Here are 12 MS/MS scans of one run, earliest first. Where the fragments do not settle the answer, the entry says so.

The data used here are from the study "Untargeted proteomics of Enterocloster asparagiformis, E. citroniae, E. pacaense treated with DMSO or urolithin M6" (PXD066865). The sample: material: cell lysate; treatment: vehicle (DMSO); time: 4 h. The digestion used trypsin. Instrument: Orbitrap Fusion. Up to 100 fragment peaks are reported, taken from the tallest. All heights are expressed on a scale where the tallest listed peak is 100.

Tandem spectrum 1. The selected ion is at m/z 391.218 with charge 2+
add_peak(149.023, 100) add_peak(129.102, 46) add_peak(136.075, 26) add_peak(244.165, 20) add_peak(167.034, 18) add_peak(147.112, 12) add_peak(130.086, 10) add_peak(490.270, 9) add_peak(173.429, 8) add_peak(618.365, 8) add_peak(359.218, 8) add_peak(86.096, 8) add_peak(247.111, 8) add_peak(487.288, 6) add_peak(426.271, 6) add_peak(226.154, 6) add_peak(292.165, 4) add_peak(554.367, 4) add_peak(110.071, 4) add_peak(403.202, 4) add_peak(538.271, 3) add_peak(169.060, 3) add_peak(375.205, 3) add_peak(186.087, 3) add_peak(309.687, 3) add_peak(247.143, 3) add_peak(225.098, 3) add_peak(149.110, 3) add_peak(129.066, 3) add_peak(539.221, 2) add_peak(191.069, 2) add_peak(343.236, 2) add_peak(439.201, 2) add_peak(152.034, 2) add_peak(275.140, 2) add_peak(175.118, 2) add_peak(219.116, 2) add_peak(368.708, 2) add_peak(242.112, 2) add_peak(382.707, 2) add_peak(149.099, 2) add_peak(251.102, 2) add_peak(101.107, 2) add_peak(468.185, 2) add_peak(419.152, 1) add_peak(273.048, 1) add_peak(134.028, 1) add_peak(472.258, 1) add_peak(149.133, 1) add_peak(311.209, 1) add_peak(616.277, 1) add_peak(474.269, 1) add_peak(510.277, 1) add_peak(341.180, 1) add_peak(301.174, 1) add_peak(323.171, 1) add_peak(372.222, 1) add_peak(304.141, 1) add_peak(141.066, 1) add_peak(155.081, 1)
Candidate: not identified

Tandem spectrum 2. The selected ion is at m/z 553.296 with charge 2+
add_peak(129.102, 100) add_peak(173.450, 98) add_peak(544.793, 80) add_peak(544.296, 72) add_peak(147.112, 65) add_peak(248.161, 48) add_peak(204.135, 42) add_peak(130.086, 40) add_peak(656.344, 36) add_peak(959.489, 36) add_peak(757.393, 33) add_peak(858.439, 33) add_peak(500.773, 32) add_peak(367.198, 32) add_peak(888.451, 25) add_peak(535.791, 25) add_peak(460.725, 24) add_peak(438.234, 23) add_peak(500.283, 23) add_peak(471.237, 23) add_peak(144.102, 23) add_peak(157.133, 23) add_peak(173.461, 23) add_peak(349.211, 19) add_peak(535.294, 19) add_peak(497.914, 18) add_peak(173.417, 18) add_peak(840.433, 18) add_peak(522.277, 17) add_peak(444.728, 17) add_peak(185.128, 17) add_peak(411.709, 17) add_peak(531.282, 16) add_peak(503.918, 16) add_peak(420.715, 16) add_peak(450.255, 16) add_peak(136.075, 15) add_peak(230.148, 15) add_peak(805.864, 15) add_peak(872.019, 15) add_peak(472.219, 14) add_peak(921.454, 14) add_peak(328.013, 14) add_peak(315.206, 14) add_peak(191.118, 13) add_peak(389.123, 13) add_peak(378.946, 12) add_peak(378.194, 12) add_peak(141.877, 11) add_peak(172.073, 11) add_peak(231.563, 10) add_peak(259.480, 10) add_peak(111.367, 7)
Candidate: RGEEIATTTK
ID confidence: 0.85
Identified fragments:
  129.102 y1-H2O
  130.086 y1-NH3
  147.112 y1
  157.133 IA-CO internal
  185.128 IA internal
  230.148 y2-H2O
  248.161 y2
  349.211 y3
  420.715 b8-H2O(2+)
  438.234 y8-NH3(2+)
  450.255 y4
  471.237 b9-H2O(2+)
  472.219 b4
  544.296 p-H2O(2+)
  544.793 p-NH3(2+)
  656.344 b6
  757.393 b7
  840.433 b8-H2O
  858.439 b8
  959.489 b9

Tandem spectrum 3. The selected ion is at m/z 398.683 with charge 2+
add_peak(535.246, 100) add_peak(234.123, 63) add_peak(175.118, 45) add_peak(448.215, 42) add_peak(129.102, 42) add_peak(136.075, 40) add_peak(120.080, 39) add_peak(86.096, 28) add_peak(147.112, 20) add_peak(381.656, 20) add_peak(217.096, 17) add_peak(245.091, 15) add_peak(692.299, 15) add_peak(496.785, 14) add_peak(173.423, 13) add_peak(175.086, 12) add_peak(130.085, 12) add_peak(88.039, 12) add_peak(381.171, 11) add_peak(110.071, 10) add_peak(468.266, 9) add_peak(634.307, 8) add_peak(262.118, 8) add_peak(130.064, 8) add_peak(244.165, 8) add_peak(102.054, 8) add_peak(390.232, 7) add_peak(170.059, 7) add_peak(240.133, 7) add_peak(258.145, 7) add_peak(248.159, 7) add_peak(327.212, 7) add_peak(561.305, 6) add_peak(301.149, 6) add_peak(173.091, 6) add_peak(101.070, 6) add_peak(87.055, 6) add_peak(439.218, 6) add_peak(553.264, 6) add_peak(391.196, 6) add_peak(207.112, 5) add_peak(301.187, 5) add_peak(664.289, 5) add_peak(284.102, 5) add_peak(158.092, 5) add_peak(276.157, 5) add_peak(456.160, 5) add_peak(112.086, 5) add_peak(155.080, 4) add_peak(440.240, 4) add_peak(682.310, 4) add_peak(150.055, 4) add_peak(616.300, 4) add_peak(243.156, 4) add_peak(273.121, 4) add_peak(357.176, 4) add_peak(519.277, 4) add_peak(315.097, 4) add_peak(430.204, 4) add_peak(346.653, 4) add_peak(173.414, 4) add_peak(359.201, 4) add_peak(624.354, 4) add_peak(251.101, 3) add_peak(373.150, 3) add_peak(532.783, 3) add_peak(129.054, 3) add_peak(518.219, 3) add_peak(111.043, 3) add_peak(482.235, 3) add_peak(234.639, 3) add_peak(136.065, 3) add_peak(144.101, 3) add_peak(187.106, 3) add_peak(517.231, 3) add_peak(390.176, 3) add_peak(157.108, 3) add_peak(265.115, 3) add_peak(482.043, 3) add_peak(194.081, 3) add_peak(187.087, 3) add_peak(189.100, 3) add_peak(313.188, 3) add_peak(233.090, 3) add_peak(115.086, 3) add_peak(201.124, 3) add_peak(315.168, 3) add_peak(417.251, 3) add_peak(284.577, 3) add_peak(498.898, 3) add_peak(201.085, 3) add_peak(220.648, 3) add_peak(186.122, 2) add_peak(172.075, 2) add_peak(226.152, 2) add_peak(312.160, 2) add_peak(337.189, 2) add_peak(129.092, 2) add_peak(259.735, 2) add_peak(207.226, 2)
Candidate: NFSGTDR
ID confidence: 0.90
Identified fragments:
  87.055 a1
  88.039 imm D
  112.086 imm R-NH3
  120.080 imm F
  157.108 y1-H2O
  158.092 y1-NH3
  175.118 y1
  234.123 a2
  245.091 b2-NH3
  262.118 b2
  273.121 y2-NH3
  391.196 y3
  430.204 y4-H2O
  448.215 y4
  517.231 y5-H2O
  518.219 y5-NH3
  535.246 y5
  682.310 y6

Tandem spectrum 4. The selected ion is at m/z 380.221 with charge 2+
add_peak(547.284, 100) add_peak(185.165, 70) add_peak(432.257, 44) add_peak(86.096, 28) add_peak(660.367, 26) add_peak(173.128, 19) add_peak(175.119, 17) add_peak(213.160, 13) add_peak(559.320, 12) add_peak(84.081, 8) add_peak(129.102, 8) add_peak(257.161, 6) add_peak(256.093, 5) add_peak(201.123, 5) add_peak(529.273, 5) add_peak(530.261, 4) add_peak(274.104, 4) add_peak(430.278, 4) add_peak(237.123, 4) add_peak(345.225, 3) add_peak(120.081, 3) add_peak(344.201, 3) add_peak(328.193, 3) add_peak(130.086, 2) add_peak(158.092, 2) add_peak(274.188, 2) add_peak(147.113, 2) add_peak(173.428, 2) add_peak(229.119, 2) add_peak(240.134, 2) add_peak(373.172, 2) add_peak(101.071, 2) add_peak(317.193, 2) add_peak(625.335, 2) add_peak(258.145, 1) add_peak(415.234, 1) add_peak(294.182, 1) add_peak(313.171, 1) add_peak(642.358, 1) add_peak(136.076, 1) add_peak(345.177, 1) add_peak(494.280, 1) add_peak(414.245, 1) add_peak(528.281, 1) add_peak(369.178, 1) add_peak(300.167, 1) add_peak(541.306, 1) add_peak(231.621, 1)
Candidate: VLDSAVR
ID confidence: 0.98
Identified fragments:
  86.096 imm L/I
  158.092 y1-NH3
  175.119 y1
  185.165 a2
  201.123 LD-CO internal
  213.160 b2
  229.119 LD internal
  240.134 SAV-H2O internal
  256.093 DSA-H2O internal
  257.161 y2-NH3
  258.145 SAV internal
  274.104 DSA internal
  274.188 y2
  345.225 y3
  373.172 DSAV internal
  414.245 y4-H2O
  415.234 y4-NH3
  432.257 y4
  529.273 y5-H2O
  530.261 y5-NH3
  547.284 y5
  642.358 y6-H2O
  660.367 y6

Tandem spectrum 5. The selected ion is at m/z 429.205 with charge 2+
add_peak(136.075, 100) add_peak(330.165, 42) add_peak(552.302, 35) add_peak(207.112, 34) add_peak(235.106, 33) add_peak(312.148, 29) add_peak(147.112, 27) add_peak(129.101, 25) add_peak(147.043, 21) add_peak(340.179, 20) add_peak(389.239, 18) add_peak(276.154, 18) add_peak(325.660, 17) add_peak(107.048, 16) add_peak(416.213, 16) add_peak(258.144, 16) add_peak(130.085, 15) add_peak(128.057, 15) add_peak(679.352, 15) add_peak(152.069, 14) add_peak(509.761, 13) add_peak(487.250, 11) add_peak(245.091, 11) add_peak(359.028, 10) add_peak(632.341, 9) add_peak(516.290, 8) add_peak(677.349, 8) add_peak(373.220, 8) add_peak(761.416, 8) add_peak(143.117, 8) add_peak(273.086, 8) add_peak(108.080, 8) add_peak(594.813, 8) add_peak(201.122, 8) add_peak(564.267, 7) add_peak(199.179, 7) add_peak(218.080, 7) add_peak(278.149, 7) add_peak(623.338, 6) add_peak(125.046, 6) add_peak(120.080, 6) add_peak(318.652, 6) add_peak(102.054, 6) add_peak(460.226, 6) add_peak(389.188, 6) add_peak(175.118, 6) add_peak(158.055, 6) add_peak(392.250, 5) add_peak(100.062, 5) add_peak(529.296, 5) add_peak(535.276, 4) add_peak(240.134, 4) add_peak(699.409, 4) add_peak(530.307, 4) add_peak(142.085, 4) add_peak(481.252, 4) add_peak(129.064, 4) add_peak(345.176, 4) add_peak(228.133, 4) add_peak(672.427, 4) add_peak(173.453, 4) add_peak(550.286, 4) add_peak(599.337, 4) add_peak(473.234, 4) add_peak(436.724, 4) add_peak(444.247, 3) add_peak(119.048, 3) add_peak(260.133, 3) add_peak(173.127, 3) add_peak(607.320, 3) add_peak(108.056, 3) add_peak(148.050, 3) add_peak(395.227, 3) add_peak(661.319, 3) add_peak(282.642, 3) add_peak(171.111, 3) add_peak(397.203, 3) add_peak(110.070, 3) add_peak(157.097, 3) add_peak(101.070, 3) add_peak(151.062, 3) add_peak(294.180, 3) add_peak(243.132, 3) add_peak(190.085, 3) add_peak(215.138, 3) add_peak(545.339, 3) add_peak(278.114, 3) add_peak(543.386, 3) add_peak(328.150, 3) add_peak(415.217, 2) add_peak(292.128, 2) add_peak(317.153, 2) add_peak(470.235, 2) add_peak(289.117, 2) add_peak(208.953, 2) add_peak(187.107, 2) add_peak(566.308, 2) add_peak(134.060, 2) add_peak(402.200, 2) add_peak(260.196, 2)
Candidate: not identified

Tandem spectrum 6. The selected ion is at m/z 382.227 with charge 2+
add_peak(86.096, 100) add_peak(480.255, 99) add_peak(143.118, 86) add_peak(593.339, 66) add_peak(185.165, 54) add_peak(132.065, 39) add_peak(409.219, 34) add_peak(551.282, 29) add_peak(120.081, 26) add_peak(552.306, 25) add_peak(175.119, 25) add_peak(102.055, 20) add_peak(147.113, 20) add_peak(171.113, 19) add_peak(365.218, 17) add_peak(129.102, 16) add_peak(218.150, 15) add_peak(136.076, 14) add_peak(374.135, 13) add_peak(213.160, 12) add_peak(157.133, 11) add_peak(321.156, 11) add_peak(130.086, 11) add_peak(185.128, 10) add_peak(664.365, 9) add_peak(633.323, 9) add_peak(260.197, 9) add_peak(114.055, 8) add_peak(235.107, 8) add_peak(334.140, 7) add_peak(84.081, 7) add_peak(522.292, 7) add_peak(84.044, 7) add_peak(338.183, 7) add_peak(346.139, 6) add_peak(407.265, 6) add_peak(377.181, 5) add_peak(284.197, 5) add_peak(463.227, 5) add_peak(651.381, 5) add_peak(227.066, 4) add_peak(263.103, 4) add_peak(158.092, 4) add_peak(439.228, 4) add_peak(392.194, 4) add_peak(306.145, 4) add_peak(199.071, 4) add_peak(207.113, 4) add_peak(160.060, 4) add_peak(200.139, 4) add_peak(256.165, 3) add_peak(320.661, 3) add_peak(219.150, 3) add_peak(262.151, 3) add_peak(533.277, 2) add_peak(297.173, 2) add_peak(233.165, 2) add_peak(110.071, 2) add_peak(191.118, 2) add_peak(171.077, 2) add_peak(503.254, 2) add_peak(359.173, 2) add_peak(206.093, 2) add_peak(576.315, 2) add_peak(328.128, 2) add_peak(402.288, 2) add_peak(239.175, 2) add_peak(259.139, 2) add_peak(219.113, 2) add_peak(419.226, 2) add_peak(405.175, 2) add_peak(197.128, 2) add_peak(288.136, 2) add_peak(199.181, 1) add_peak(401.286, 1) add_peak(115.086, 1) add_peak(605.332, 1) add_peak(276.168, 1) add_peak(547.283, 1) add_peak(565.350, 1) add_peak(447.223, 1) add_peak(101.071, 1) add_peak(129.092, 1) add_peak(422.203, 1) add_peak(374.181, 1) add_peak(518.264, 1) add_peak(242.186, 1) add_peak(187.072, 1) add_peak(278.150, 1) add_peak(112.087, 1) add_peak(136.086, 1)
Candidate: GIIAAYR
ID confidence: 0.75
Identified fragments:
  86.096 imm L/I
  112.087 imm R-NH3
  136.076 imm Y
  143.118 a2
  157.133 IA-CO internal
  158.092 y1-NH3
  171.113 b2
  175.119 y1
  185.128 IA internal
  207.113 AY-CO internal
  235.107 AY internal
  256.165 IAA internal
  284.197 b3
  297.173 y5(2+)
  306.145 AAY internal
  321.156 y2-NH3
  338.183 y2
  392.194 y3-NH3
  409.219 y3
  419.226 IAAY internal
  463.227 y4-NH3
  480.255 y4
  576.315 y5-NH3
  593.339 y5

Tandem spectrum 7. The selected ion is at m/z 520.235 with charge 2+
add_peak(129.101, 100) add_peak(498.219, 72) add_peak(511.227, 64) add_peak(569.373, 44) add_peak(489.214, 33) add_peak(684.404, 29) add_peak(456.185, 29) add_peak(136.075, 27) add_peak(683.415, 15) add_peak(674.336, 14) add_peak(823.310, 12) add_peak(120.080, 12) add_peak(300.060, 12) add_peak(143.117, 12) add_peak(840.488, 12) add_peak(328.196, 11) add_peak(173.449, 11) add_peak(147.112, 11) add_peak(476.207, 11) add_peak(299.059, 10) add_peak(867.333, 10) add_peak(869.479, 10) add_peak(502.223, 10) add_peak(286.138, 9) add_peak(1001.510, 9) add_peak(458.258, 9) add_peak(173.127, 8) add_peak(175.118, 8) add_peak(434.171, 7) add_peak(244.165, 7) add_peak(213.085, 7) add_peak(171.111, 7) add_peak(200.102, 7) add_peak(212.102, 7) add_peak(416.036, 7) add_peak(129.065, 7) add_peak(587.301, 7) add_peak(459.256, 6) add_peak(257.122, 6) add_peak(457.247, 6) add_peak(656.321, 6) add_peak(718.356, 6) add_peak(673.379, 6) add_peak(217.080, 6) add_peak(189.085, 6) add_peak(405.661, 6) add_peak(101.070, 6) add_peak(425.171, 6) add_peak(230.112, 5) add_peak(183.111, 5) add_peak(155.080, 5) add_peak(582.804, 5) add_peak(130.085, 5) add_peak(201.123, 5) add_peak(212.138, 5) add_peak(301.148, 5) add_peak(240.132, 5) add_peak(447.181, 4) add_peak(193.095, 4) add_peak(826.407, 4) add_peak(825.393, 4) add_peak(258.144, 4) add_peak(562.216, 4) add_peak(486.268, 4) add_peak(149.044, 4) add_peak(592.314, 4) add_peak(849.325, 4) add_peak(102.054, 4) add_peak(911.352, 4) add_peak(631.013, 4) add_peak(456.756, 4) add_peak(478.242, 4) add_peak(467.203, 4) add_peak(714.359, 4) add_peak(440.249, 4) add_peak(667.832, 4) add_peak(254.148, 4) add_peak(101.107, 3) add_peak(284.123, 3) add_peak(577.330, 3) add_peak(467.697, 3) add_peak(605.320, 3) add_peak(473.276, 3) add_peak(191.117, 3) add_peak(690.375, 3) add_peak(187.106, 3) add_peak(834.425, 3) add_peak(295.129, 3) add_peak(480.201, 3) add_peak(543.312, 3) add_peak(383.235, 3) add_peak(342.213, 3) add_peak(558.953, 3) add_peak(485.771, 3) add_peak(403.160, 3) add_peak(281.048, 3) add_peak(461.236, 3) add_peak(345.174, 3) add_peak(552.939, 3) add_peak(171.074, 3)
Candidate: no peptide assigned

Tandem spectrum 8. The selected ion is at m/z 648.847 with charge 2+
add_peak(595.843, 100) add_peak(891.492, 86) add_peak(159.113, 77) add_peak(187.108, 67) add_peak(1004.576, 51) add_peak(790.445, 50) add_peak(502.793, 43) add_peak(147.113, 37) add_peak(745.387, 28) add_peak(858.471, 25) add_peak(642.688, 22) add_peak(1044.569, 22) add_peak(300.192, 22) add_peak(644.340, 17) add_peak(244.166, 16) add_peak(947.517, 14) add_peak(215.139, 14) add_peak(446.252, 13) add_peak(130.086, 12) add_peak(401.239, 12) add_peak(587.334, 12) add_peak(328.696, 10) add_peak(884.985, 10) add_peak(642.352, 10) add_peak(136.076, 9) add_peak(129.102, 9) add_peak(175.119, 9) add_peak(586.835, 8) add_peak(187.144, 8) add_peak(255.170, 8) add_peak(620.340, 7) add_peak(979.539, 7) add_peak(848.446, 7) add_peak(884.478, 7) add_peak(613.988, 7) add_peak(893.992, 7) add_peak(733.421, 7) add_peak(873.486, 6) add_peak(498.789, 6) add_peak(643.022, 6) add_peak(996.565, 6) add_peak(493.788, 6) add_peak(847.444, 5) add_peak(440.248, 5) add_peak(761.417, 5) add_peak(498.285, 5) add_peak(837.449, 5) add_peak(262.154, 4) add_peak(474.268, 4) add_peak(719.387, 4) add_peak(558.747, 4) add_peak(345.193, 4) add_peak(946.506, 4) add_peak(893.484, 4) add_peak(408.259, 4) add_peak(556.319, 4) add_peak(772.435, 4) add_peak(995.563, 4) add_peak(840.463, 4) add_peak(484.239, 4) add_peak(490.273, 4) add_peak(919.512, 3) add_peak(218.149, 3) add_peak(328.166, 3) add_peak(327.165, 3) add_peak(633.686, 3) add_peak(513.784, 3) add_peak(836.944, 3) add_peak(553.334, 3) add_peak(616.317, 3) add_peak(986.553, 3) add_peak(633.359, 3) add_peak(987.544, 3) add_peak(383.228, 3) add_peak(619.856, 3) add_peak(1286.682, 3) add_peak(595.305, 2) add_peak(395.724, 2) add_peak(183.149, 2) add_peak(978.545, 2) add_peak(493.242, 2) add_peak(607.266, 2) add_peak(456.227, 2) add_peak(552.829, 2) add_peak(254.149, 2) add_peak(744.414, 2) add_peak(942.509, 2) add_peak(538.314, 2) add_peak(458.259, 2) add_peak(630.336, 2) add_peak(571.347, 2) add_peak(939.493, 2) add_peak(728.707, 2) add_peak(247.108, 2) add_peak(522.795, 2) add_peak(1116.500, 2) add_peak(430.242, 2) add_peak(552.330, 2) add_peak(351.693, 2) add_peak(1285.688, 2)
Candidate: unassigned
Some peaks fit a peptide that may have been co-isolated: RIGGATYQVPIEVRPER (3+), giving y1 175.119, b6 556.319, b7 719.387, b8 847.444, b9 946.506, y8 995.563, b12 1285.688

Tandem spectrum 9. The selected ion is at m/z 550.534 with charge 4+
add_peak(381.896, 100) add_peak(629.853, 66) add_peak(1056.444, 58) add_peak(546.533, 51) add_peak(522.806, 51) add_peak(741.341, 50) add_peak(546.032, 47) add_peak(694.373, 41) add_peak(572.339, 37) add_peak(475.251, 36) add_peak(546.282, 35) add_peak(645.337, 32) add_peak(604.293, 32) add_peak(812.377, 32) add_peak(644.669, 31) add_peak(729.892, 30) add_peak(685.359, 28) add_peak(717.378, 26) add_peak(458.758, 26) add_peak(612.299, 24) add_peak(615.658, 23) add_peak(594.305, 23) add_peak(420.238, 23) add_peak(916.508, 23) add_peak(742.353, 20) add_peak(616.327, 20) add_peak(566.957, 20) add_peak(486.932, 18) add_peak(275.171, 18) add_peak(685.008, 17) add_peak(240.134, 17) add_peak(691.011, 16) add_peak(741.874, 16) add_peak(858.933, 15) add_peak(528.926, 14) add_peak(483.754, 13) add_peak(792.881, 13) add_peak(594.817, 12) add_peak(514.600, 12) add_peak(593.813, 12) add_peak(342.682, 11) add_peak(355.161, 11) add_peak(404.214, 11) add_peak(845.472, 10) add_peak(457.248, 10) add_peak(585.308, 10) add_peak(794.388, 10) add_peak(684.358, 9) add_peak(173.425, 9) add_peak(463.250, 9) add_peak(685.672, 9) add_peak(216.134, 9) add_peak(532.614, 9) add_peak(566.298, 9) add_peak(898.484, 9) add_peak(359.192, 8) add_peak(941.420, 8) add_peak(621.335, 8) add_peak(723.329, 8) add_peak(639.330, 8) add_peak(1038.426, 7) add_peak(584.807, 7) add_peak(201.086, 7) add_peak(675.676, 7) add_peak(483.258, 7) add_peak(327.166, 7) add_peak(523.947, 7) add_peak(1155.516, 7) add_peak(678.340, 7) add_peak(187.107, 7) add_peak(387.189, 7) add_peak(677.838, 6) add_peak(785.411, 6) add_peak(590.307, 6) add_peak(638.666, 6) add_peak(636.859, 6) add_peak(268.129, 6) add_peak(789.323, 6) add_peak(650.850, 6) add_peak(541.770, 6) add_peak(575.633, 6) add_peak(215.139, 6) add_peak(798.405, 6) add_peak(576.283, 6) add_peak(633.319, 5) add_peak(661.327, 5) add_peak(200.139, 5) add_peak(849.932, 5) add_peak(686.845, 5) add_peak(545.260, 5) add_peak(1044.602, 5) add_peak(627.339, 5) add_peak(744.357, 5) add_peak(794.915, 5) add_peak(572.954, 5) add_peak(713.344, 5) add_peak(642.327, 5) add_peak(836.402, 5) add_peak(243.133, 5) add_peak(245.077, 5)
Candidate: not identified

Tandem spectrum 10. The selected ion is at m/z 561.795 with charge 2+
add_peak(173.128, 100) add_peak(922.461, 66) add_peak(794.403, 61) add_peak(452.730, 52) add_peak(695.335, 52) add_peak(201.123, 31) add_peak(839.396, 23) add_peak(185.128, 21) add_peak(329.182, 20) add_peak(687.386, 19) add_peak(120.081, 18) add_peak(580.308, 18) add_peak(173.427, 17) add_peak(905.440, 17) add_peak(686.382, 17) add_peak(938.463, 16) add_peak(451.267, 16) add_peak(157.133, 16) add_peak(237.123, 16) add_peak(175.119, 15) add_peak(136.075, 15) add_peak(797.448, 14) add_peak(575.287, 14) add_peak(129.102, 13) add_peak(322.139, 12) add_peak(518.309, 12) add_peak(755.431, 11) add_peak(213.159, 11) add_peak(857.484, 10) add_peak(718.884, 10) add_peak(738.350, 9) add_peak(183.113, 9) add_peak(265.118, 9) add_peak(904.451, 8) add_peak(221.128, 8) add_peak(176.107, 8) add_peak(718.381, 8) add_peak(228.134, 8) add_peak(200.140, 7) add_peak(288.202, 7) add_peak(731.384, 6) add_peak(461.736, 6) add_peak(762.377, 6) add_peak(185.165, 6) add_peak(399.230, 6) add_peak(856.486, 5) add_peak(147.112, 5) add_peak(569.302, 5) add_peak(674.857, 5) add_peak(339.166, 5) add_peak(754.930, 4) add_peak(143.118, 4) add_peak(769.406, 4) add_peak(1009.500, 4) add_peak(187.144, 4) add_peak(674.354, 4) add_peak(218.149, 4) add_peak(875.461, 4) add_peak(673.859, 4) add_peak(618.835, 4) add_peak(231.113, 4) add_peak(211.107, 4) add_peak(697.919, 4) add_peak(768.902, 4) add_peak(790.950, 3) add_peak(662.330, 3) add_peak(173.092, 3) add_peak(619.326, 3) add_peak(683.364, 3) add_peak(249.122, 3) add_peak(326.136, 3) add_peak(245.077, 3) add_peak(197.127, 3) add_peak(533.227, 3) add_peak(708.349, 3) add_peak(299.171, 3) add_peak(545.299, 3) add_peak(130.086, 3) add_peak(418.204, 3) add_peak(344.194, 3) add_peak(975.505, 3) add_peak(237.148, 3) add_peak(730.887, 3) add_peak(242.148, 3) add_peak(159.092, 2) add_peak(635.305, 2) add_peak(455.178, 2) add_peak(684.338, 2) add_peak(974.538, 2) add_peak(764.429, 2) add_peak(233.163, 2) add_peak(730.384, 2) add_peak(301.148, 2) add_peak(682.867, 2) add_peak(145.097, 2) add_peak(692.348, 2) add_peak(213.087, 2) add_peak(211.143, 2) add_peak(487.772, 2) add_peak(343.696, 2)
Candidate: SIQVDEYLR
ID confidence: 0.95
Identified fragments:
  136.075 imm Y
  173.128 a2
  175.119 y1
  183.113 b2-H2O
  200.140 QV-CO internal
  201.123 b2
  228.134 QV internal
  242.148 IQ internal
  245.077 DE internal
  288.202 y2
  329.182 b3
  339.166 y5-H2O(2+)
  451.267 y3
  452.730 y7-H2O(2+)
  461.736 y7(2+)
  580.308 y4
  695.335 y5
  794.403 y6
  904.451 y7-H2O
  905.440 y7-NH3
  922.461 y7

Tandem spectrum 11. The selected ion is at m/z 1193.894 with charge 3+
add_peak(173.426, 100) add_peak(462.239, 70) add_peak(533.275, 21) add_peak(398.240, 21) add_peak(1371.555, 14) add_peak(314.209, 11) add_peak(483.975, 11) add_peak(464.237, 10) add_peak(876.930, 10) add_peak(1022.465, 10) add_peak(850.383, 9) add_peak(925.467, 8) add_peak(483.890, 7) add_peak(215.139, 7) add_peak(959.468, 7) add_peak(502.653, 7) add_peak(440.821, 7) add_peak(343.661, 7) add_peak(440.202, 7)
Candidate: not identified

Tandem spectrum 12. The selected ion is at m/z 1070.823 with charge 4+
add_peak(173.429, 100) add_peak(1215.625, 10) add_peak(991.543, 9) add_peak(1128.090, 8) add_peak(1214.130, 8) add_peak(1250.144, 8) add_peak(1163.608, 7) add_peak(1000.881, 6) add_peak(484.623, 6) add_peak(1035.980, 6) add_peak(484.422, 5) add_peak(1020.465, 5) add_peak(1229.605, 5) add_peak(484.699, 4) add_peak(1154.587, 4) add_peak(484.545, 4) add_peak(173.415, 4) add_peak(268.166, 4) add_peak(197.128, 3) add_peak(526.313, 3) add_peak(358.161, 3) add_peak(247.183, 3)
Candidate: not identified